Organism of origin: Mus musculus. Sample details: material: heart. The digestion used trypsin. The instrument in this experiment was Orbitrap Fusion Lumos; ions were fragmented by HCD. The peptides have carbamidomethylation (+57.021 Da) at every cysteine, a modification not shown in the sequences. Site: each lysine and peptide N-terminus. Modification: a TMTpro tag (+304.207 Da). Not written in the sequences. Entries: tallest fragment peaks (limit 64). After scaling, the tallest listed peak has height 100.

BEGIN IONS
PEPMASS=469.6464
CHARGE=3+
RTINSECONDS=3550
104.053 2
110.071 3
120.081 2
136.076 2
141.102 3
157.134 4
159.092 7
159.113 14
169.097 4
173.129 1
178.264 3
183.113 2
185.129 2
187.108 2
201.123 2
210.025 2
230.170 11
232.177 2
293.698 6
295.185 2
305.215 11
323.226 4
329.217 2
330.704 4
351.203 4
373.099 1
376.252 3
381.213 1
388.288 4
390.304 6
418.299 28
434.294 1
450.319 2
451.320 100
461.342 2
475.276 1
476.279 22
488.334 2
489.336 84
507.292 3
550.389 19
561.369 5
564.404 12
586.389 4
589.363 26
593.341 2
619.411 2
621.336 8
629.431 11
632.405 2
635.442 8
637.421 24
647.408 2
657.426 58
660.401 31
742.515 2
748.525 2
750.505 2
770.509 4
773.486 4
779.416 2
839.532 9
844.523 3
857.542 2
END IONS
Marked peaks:
451.320 y_1 +K
550.389 y_2 +V
637.421 y_3 +S
750.505 y_4 +L
418.299 b_1 +L
489.336 b_2 +A
586.389 b_3 +P
657.426 b_4 +A
770.509 b_5 +L
857.542 b_6 +S
434.294 y_1-17
619.411 y_3-18
839.532 b_6-18
390.304 a_1
461.342 a_2
629.431 a_4
742.515 a_5
141.102 int(AP-28)
157.134 int(AL-28)
159.113 int(SV-28)
169.097 int(AP)
173.129 int(LS-28)
183.113 int(LS-18)
185.129 int(AL)
187.108 int(SV)
201.123 int(LS)
305.215 intact tag
Best hit: LAPALSVK
ID confidence: almost certain, 99%
Competing matches: none in contention
Mods: only the fixed ones
Formula: C53[13C]14H117N11[15N]4O16
Share of listed intensity explained: 67%
Cleavages seen: 7 of 7
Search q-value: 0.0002
Protein: Transaldolase (Taldo1, Q93092)
Residues: 270-277
Protein's organism: Mus musculus
Neutral mass: 1405.917 Da
Residues whose order the peaks leave open: none